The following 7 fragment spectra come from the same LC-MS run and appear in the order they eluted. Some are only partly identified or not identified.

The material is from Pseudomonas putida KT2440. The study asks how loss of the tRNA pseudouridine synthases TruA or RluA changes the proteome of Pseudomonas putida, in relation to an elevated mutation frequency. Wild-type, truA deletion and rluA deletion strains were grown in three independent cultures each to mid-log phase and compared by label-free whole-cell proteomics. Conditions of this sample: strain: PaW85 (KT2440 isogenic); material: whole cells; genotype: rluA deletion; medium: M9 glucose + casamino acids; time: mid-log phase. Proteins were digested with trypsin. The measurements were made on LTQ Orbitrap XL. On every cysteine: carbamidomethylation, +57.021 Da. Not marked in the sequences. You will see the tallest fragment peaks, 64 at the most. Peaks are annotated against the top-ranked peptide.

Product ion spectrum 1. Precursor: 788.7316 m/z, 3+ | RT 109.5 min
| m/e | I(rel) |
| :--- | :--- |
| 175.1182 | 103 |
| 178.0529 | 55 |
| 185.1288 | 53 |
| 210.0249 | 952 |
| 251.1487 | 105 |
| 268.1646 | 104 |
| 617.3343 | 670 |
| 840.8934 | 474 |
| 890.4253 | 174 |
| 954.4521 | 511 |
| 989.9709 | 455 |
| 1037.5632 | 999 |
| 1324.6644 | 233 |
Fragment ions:
y1 175.12
y16^2 840.89
y17^2 890.43
y19^2 954.45
y20^2 989.97
b2 185.13
b3-H2O 268.16
Proposed sequence: IATVAGAVGGGYAGNKVQEGMQER picked at isotope +1
Confidence in the match: fairly high
Bonds covered: 6 of 23 | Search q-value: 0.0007 | Measured neutral mass: 2363.173 Da (M+1 peak)

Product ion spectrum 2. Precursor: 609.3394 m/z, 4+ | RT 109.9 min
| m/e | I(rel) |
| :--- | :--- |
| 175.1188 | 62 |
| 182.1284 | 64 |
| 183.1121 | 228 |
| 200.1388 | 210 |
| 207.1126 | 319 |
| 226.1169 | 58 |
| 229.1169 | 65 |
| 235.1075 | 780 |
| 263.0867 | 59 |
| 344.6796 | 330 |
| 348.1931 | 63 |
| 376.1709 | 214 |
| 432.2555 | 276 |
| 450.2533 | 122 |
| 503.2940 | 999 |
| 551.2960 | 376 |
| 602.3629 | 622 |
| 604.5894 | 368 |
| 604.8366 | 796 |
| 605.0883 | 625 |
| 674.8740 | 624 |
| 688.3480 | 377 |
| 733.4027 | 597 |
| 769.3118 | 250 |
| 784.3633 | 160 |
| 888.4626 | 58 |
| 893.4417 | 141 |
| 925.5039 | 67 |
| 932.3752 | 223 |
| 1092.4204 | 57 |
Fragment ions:
y1 175.12
y5 551.30
y6 688.35
y6^2 344.68
y8 888.46
y12^2 674.87
y12^3 450.25
y16^2 925.50
a2 200.14
parent-H2O^4 604.59
parent-NH3^4 604.84
parent-NH3^4 isotope 605.09
Proposed sequence: QVIDKPFEKPLLHTVHGVGYR picked at isotope +1
Confidence in the match: fairly high
Alternative assignments: Q[+0.9840]VIDKPFEKPLLHTVHGVGYR - very low
A deamidated peptide is hard to tell from a heavier isotope of the unmodified one.
Bonds covered: 6 of 20 | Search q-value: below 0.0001 | Measured neutral mass: 2433.328 Da (M+1 peak)

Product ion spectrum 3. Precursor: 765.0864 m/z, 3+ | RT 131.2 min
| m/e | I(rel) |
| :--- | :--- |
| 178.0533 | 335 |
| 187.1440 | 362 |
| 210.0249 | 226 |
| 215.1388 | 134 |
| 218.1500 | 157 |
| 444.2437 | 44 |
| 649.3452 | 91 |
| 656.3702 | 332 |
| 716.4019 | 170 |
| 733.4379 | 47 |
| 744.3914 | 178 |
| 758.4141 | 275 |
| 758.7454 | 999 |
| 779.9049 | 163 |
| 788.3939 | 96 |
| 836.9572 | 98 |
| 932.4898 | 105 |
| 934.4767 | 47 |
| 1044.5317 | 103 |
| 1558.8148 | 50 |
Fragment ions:
y2 218.15
y4 444.24
y7 744.39
y14 1558.81
y14^2 779.90
b7 733.44
y12-NH3^2 649.35
b7-NH3 716.40
parent-H2O^3 758.41
parent-NH3^3 758.75
Proposed sequence: QAVAHLIPFIEAEKGDKPEAK picked at isotope +2
Confidence in the match: low
Measured neutral mass: 2292.237 Da (M+2 peak)

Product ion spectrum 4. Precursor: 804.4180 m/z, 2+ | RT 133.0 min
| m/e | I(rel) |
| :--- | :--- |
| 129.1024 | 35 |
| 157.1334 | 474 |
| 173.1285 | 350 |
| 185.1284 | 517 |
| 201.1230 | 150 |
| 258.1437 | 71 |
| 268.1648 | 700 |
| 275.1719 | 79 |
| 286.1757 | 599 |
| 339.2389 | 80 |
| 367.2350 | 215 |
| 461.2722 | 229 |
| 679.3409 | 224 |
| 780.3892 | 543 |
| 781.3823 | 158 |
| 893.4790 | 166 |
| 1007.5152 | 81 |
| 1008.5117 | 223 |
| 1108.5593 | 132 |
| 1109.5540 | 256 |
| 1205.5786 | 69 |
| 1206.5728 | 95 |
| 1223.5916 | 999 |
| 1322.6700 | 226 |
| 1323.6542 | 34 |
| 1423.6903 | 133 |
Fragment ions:
y2 275.17
y4 461.27
y6 679.34
y7 780.39
y8 893.48
y9 1008.51
y10 1109.55
y11 1223.59
y12 1322.67
y13 1423.69
b2 185.13
b3 286.18
y1-H2O 129.10
y2-NH3 258.14
y11-H2O 1205.58
y11-NH3 1206.57
b3-H2O 268.16
b4-H2O 367.24
a2 157.13
internal-TV-CO 173.13
internal-TV 201.12
Proposed sequence: ALTVNTN[+0.9840]ITSMSVQK
Confidence in the match: medium
Alternative assignments: ALTVN[+0.9840]TNITSMSVQK - very low
The fragments leave the site open.
Measured neutral mass: 1606.821 Da

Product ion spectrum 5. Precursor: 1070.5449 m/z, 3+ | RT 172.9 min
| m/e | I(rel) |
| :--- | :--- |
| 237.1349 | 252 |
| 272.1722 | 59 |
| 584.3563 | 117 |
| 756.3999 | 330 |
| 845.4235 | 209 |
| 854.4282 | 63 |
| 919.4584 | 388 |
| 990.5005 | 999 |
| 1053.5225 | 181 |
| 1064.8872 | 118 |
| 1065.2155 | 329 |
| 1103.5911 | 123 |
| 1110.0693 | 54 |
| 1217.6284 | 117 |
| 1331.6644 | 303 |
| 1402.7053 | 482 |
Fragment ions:
y2 272.17
y6 584.36
y8 756.40
y9 919.46
y10 990.50
y11 1103.59
y12 1217.63
y13 1331.66
y14 1402.71
b2 237.13
b15^2 854.43
b19^2 1053.52
b20^2 1110.07
b15-H2O^2 845.42
Proposed sequence: HVSQVTQHVTLFNDTVANNIAYGDLAGAPR picked at isotope +1
Confidence in the match: fairly high
Bonds covered: 11 of 29 | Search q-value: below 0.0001 | Measured neutral mass: 3208.613 Da (M+1 peak)

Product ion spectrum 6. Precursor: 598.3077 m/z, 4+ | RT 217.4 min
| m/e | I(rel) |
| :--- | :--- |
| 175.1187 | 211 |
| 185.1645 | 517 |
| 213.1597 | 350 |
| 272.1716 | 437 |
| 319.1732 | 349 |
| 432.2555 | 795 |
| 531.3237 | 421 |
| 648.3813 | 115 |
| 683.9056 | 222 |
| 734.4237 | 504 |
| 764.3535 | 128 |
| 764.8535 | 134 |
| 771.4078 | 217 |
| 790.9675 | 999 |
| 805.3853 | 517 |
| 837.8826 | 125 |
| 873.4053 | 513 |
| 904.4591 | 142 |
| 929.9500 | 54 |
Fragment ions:
y1 175.12
y3 319.17
y4 432.26
y5 531.32
b13^2 764.35
b14^2 837.88
b15^2 873.41
b16^2 929.95
b13^2 isotope 764.85
Proposed sequence: GQFDDFIRHPGQEFALVLSGR picked at isotope +1
Confidence in the match: fairly high
Bonds covered: 7 of 20 | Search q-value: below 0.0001 | Measured neutral mass: 2389.202 Da (M+1 peak)

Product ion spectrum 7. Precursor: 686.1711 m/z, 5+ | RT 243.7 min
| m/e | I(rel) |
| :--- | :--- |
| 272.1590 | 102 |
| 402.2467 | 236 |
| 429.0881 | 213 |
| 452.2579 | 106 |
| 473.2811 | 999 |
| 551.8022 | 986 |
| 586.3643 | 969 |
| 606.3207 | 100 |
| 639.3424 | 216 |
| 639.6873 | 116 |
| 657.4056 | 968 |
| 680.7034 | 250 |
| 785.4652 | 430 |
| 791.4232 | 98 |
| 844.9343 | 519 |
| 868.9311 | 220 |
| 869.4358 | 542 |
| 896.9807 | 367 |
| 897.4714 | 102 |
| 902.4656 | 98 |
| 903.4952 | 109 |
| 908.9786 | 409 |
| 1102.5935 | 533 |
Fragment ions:
y3 402.25
y4 473.28
y5 586.36
y6 657.41
y7 785.47
y10 1102.59
y10^2 551.80
b3 272.16
Proposed sequence: SLAPELLTEINLGGTAIGTGINADPGYQALAVQR picked at isotope +3
Confidence in the match: low
Measured neutral mass: 3425.819 Da (M+3 peak)